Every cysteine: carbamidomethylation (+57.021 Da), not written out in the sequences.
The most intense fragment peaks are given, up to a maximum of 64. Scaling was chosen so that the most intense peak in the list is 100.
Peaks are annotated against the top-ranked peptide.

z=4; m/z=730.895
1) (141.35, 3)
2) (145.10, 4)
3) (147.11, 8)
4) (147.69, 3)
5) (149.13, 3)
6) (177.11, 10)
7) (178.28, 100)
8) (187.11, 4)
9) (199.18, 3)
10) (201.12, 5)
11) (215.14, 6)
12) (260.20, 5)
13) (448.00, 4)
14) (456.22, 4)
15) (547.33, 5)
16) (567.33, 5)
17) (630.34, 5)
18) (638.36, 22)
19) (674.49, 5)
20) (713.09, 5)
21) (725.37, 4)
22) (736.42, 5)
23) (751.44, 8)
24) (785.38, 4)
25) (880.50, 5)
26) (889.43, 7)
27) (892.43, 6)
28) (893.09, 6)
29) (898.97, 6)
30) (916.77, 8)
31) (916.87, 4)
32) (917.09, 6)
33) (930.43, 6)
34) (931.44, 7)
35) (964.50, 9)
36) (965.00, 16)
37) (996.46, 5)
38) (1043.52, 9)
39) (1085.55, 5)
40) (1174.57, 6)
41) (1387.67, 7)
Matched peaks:
147.11: y1
567.33: y4
638.36: y5
751.44: y6
880.50: y7
930.43: b7
931.44: b7 isotope
964.50: b16(2+)
965.00: b16(2+) isotope
1043.52: b8
1085.55: b18(2+)
1174.57: b9
1387.67: b11
Peptide matches:
1. (-17.03)-QLREYQELMNVKLALDIEIATYRK (good, 90%)
Modified residues: cyclisation to pyroglutamate on the N-terminus
Elemental formula: C131H214N34O39S
Calculated monoisotopic mass: 2919.5528 Da
Intensity explained: 32%
Cleavages seen: 10 of 23
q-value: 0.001

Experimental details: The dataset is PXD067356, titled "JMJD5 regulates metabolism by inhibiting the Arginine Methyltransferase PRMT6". Organisms in this study: Homo sapiens and Mus musculus. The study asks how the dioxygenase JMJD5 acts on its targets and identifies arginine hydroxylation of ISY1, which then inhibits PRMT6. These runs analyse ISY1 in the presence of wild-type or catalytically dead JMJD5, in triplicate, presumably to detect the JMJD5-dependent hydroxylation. Sample details: genotype: JMJD5 wild type. Digest: trypsin. The instrument in this experiment was Orbitrap Fusion Lumos; ions were fragmented by HCD.